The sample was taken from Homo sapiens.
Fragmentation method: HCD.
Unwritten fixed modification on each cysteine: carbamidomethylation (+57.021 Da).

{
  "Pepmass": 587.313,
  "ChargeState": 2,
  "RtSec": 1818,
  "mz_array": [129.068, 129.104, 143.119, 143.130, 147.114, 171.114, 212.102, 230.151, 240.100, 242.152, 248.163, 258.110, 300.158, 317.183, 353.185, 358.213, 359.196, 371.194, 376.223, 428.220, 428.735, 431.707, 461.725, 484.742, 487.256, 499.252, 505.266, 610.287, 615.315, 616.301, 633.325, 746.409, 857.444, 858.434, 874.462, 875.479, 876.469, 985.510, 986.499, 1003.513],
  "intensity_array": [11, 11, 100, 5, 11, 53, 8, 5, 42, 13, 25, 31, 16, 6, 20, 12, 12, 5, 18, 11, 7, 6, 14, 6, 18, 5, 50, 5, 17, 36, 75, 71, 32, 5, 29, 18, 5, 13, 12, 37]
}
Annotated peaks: [(147.114, "y1"), (248.163, "y2"), (376.223, "y3"), (505.266, "y4"), (633.325, "y5"), (746.409, "y6"), (874.462, "y7"), (1003.513, "y8"), (171.114, "b2"), (300.158, "b3"), (428.220, "b4"), (129.104, "y1-H2O"), (230.151, "y2-H2O"), (358.213, "y3-H2O"), (359.196, "y3-NH3"), (487.256, "y4-H2O"), (615.315, "y5-H2O"), (616.301, "y5-NH3"), (857.444, "y7-NH3"), (428.735, "y7-H2O 2+"), (985.510, "y8-H2O"), (986.499, "y8-NH3"), (143.119, "a2"), (240.100, "int. EQ-H2O"), (242.152, "int. QL"), (258.110, "int. EQ"), (353.185, "int. LEQ-H2O"), (371.194, "int. LEQ"), (499.252, "int. EQLQ")]
Interpretation: GLEQLQEQTK
Conf.: almost certain, 99%
Intensity explained: 90%; Cleavages seen: 8 of 9; Source protein: A-type potassium channel modulatory protein KCNIP2 (KCNIP2, Q9NS61); Species: Homo sapiens